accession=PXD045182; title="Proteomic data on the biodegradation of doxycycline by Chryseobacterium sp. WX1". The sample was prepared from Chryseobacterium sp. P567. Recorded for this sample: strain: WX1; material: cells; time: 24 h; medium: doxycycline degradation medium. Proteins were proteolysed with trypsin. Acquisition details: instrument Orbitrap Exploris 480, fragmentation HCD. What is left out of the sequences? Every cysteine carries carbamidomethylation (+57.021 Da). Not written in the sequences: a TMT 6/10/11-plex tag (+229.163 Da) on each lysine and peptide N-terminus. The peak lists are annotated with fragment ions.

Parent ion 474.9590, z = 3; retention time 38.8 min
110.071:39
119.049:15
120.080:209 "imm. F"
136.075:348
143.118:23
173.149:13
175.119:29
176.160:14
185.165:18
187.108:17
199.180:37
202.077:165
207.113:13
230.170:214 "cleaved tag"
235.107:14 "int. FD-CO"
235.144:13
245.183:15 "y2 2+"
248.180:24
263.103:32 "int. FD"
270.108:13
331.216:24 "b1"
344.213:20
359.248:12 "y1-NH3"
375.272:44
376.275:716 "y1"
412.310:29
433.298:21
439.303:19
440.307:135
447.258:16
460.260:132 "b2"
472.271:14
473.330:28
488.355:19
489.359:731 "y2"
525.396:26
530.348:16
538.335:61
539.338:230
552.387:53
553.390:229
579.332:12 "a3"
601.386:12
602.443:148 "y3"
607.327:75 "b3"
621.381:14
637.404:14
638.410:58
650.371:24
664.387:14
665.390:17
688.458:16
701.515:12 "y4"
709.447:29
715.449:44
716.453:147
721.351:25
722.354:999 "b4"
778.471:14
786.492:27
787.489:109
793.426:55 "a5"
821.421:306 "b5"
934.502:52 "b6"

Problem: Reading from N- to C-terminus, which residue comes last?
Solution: K, lysine.

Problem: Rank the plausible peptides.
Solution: TEFDVILK - high

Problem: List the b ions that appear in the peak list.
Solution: b1, b2, b3, b4, b5 and b6.

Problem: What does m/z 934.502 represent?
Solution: m/z 934.502 = b6; the first 6 residues (TEFDVI), charge 1+.

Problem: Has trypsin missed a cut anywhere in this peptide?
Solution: Zero.

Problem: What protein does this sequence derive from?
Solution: Large ribosomal subunit protein bL12 (rplL, A0A1Z3W4W9, Chryseobacterium indologenes), residues 54 to 61; the same sequence is also encoded elsewhere (other genes: 1).